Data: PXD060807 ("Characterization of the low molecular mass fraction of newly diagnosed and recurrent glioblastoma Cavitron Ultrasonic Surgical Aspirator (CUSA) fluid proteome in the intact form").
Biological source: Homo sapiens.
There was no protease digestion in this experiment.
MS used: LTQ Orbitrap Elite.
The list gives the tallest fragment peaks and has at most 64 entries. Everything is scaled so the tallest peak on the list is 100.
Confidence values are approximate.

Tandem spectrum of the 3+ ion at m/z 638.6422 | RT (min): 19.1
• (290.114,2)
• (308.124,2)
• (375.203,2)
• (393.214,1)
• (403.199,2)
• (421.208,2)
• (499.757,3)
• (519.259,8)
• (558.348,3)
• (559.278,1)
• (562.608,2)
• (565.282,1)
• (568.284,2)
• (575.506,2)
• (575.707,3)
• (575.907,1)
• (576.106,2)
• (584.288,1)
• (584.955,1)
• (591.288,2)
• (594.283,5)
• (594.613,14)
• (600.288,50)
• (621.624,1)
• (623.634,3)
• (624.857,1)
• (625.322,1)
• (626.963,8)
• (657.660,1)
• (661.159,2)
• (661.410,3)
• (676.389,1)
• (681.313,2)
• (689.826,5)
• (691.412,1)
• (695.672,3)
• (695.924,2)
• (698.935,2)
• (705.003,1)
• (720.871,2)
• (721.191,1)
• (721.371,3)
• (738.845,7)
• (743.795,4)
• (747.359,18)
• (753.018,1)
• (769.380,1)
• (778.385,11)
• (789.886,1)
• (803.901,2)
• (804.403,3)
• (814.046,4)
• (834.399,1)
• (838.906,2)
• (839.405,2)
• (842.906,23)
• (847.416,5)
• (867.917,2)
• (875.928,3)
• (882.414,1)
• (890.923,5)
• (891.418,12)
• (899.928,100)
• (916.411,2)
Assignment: YGSLPQKSHGRTQDENP
Reliability: 99%
PTMs: none
Molecular formula: C80H124N26O29
Monoisotopic mass: 1912.9028 Da
Precursor mass error: +1.1 ppm
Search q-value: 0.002
Protein's organism: Homo sapiens
Measured neutral mass: 1912.905 Da
Fragment annotation: 290.114 -> b(3)-H2O, 308.124 -> b(3), 393.214 -> a(4), 403.199 -> b(4)-H2O, 421.208 -> b(4), 499.757 -> b(9)²⁺, 519.259 -> b(10)-H2O²⁺, 565.282 -> y(15)³⁺, 584.288 -> y(16)³⁺, 689.826 -> y(12)-H2O²⁺, 720.871 -> b(13)²⁺, 738.845 -> y(13)-NH3²⁺, 747.359 -> y(13)²⁺, 769.380 -> b(14)-H2O²⁺, 778.385 -> b(14)²⁺, 803.901 -> y(14)²⁺, 804.403 -> y(14)²⁺ isotope, 834.399 -> b(15)-NH3²⁺, 838.906 -> y(15)-NH3²⁺, 839.405 -> y(15)-NH3²⁺ isotope, 842.906 -> b(15)²⁺, 847.416 -> y(15)²⁺, 875.928 -> y(16)²⁺, 890.923 -> b(16)-H2O²⁺, 891.418 -> b(16)-NH3²⁺, 899.928 -> b(16)²⁺, 916.411 -> y(8)